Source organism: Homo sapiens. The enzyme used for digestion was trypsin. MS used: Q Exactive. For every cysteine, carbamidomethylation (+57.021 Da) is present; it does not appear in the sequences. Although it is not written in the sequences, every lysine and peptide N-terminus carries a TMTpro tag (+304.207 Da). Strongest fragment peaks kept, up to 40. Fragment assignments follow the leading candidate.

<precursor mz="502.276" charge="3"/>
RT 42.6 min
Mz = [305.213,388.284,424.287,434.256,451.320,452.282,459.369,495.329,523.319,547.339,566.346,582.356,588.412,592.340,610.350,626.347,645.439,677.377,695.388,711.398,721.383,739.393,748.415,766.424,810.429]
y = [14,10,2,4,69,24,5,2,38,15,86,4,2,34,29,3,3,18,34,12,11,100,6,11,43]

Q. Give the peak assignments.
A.
b4 739.393
y2 566.346
y1 451.320
b5 810.429
b2 523.319
b3-H2O 592.340
y3 695.388
b3 610.350
b1 452.282
y3-H2O 677.377
cleaved tag 305.213
a4 711.398
b4-H2O 721.383
y4 766.424
y4-H2O 748.415
a3 582.356
a1 424.287
a2 495.329

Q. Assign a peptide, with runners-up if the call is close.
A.
1) FASEAEDK 0.99